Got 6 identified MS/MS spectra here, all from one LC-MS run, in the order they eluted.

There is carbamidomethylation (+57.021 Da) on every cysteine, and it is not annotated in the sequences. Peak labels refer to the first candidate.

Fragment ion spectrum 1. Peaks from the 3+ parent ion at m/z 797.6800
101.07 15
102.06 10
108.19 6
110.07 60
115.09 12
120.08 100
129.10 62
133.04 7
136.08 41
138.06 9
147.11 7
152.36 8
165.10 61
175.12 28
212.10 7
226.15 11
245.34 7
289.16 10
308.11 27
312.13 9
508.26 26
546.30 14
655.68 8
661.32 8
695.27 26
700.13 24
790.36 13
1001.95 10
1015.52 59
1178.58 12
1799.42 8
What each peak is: 175.12: y1; 289.16: y2; 546.30: y4; 661.32: y5; 790.36: y6; 1015.52: y8; 508.26: y8++; 1178.58: y9; 308.11: b2; 226.15: internal PK; 101.07: immonium Q; 102.06: immonium E; 120.08: immonium F; 133.04: immonium C(cam); 136.08: immonium Y
Call: FCQECNNM[Oxidation]LYPKEDKENR
Confidence: probable, 90%
Modified residues: oxidation on M8; Taxon: Homo sapiens; Measured neutral mass: 2390.018 Da; Residues the ladder does not order: F1-C2, Q3-L9, P11-K12, K15-E16

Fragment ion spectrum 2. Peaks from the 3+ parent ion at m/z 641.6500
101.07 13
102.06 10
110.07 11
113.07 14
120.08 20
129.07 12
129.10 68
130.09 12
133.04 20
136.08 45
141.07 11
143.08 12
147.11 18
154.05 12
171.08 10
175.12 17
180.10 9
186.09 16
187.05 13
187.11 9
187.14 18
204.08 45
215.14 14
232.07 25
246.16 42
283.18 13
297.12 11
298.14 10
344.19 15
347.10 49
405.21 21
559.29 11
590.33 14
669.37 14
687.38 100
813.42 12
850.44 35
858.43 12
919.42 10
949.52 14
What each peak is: 147.11: y1; 405.21: y5; 590.33: y7; 687.38: y8; 344.19: y8++; 850.44: y9; 949.52: y10; 232.07: b2; 347.10: b3; 129.10: y1-H2O; 130.09: y1-NH3; 669.37: y8-H2O; 559.29: y12-NH3++; 133.04: a1; 204.08: a2; 186.09: internal GQ; 187.14: internal TL-CO; 215.14: internal TL; 283.18: internal PGK; 101.07: immonium Q; 102.06: immonium E; 136.08: immonium Y
Call: CADVTLEGQVYPGKGGGSK
Confidence: probable, 90%
Modified residues: only the fixed ones; Taxon: Homo sapiens; Measured neutral mass: 1921.928 Da; Residues the ladder does not order: C1-A2, V4-Q9, G13-K14, G15-S18

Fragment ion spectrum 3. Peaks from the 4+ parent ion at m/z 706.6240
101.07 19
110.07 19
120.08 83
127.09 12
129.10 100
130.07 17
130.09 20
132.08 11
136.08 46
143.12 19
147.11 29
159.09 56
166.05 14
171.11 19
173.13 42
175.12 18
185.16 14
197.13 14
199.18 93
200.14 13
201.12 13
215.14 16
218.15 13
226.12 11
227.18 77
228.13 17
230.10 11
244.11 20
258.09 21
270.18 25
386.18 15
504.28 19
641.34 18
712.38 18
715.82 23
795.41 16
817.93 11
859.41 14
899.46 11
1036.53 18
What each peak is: 147.11: y1; 218.15: y2; 504.28: y5; 641.34: y6; 712.38: y7; 859.41: y8; 899.46: y16++; 227.18: b2; 129.10: y1-H2O; 130.09: y1-NH3; 200.14: y2-H2O; 201.12: y2-NH3; 795.41: y8-CH4SO; 199.18: a2; 386.18: internal PCK; 101.07: immonium Q; 110.07: immonium H; 159.09: immonium W
Call: ILAPCKLETVGWQLNLQM[Oxidation]AHSAQAK
Confidence: probable, 90%
Modified residues: oxidation on M18; Taxon: Homo sapiens; Measured neutral mass: 2822.467 Da; Residues the ladder does not order: A3-T9, V10-Q17, S21-Q23

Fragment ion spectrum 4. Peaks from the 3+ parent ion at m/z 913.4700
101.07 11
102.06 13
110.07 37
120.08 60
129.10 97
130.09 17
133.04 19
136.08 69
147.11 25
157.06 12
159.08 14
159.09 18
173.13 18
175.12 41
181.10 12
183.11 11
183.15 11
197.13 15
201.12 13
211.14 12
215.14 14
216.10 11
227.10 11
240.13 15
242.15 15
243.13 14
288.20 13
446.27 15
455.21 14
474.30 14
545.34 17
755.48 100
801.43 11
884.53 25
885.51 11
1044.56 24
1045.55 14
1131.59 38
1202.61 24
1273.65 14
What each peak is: 175.12: y1; 288.20: y2; 474.30: y4; 545.34: y5; 755.48: y7; 884.53: y8; 1044.56: y9; 1131.59: y10; 1202.61: y11; 1273.65: y12; 243.13: b2; 215.14: a2; 159.08: internal SA; 173.13: internal SL-CO; 183.11: internal SL-H2O; 183.15: internal PL-CO; 201.12: internal SL; 211.14: internal PL; 227.10: internal EP; 242.15: internal LQ; 101.07: immonium Q; 102.06: immonium E; 133.04: immonium C(cam); 136.08: immonium Y
Call: LEKLQLEYCSLSAASCEPLASVLR with an M+1 precursor
Confidence: probable, 90%
Modified residues: only the fixed ones; Taxon: Homo sapiens; Measured neutral mass: 2737.388 Da (M+1 peak); Residues the ladder does not order: L1-E2, K3-S12, P18-L19, S21-V22

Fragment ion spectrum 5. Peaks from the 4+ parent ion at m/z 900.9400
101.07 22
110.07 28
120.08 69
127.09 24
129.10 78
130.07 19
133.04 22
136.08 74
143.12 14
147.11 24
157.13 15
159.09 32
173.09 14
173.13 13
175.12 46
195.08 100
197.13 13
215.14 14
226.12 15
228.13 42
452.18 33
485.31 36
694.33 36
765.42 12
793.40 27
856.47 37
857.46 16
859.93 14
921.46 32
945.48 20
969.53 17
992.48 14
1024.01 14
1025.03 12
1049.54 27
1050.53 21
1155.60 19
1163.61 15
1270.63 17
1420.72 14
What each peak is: 175.12: y1; 856.47: y7; 969.53: y8; 1270.63: y10; 859.93: y14++; 1024.01: y18++; 694.33: b5; 793.40: b6; 921.46: b7; 992.48: b8; 101.07: immonium Q; 110.07: immonium H; 133.04: immonium C(cam); 136.08: immonium Y; 159.09: immonium W
Call: SRTWYVQATCATQGTGLYDGLDWLSHELSKR with an M+1 precursor
Confidence: probable, 90%
Modified residues: only the fixed ones; Taxon: Homo sapiens; Measured neutral mass: 3599.731 Da (M+1 peak); Residues the ladder does not order: S1-Y5, T9-Q13, G14-L17, Y18-L21, D22-W23, S25-K30

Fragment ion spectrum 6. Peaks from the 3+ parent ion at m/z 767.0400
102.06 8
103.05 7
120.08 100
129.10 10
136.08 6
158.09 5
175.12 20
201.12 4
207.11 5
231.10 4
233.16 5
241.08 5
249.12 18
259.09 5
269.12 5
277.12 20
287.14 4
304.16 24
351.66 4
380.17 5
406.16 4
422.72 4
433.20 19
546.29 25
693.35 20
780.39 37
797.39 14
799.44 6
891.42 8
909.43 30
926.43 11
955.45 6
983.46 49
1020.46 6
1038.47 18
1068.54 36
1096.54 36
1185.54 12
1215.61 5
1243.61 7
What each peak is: 175.12: y1; 304.16: y2; 433.20: y3; 546.29: y4; 693.35: y5; 780.39: y6; 909.43: y7; 1038.47: y8; 1185.54: y9; 158.09: y1-NH3; 287.14: y2-NH3; 891.42: y7-H2O; 1020.46: y8-H2O; 797.39: b7-NH3; 926.43: b8-NH3; 983.46: b9-NH3; 1096.54: b10-NH3; 1243.61: b11-NH3; 231.10: internal EE-CO; 241.08: internal EE-H2O; 249.12: internal FE-CO; 259.09: internal EE; 277.12: internal FE; 406.16: internal FEE; 102.06: immonium E; 120.08: immonium F
Call: QLPFRGDEGIFEESFIEER with an M+1 precursor
Confidence: probable, 90%
Modified residues: none; Taxon: Homo sapiens; Measured neutral mass: 2298.098 Da (M+1 peak); Residues the ladder does not order: Q1-I10

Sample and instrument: Organism: Homo sapiens. Sample details: material: primary fibroblasts; treatment: interleukin 1-beta; extract: cytoplasmic fraction; method: Q Exactive, data-dependent, label-free. Protein cleavage by trypsin. Precursors were fragmented using HCD.